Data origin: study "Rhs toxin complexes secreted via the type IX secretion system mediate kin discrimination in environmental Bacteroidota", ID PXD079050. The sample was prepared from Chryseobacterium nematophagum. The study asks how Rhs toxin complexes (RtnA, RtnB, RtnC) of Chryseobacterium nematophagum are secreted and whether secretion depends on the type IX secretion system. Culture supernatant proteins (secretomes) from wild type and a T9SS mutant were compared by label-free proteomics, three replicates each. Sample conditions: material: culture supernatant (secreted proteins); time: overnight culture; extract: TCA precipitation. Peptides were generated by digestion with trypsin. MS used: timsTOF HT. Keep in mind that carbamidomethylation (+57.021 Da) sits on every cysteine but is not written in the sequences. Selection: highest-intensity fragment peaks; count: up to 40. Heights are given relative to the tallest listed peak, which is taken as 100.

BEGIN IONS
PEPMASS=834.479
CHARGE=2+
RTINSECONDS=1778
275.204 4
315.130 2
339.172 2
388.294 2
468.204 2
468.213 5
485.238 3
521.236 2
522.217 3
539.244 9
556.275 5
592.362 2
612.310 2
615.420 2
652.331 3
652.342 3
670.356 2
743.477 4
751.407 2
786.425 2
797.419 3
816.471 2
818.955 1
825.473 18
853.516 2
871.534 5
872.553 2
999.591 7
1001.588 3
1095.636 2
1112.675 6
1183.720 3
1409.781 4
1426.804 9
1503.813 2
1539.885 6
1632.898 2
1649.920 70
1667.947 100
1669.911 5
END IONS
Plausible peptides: {"QLNEALQQQNLIKK": "99%"}
Modified residues: none
Chemical formula: C72H126N22O23
Theoretical neutral mass: 1666.9366 Da
Explained intensity: 67%
Cleavages seen: 10 of 13
Protein match: 3-oxoacyl-ACP synthase (D1632_07370, A0A3M7LFB3)
Location: 60-73
Protein's organism: Chryseobacterium nematophagum
Peak labels: 1667.947 = parent; 825.473 = parent-H2O++; 539.244 = b5-NH3; 1426.804 = y12; 999.591 = y8; 1539.885 = y13; 1112.675 = y9; 468.213 = b4-NH3; 556.275 = b5; 871.534 = y7; 275.204 = y2; 743.477 = y6; 1409.781 = y12-NH3; 485.238 = b4; 797.419 = b7; 1183.720 = y10; 652.331 = b6-NH3; 592.362 = y10++; 388.294 = y3; 615.420 = y5; 339.172 = b3-NH3; 1503.813 = b13-H2O; 1095.636 = y9-NH3; 315.130 = int(NEA)